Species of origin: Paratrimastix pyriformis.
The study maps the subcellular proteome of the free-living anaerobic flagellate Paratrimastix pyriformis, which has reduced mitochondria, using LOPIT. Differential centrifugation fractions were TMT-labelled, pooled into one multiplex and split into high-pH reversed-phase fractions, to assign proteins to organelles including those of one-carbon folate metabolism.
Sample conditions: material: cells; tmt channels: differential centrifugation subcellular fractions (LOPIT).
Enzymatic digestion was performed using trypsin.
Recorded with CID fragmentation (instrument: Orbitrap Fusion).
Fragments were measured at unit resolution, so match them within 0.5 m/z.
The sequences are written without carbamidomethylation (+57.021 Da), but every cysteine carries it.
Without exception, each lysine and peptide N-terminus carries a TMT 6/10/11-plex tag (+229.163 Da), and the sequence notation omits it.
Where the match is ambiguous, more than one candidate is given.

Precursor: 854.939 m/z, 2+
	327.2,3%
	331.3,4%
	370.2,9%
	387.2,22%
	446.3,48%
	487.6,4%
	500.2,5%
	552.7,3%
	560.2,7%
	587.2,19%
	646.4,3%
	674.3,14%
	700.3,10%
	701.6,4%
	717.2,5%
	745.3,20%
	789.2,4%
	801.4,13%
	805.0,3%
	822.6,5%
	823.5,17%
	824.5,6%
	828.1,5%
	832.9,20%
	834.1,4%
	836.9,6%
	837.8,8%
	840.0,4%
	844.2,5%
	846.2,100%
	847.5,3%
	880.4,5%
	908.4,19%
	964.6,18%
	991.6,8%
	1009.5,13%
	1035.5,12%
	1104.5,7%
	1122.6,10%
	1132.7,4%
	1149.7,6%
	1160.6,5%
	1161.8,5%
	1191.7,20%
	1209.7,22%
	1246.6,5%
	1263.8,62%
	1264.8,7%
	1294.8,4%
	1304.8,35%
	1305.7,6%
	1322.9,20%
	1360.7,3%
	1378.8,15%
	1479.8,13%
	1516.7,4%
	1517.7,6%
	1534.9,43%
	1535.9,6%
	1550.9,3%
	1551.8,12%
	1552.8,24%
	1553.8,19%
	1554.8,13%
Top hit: TDNNAYTLSIPDR
Estimated confidence: 0.99
Other candidates: none in contention
Elemental formula: C70[13C]4H118N19[15N]O26
Share of listed intensity explained: 75%
Backbone bonds with an ion: 11 of 12
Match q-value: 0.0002
Source protein: glucose-6-phosphate 1-epimerase (PAPYR_7627, A0ABQ8UCI7)
Protein positions: 15-27
Species: Paratrimastix pyriformis
Order not fixed by the main ion series: P11-D12
Peaks accounted for:
ion	m/z
y3	387.2
y4	500.2
y5	587.2
y6	700.3
y7	801.4
y8	964.6
y9	1035.5
y10	1149.7
y11	1263.8
y12	1378.8
b1	331.3
b2	446.3
b3	560.2
b4	674.3
b5	745.3
b6	908.4
b7	1009.5
b8	1122.6
b9	1209.7
b10	1322.9
b12	1534.9
y3-17	370.2
y10-17	1132.7
y11-17	1246.6
y12-18	1360.7
b7-18	991.6
b8-18	1104.5
b9-18	1191.7
b10-18	1304.8
b12-18	1516.7
b12-17	1517.7
a4	646.4
a6	880.4
a10	1294.8
prec-18(2+)	846.2
y11+i	1264.8
b12+i	1535.9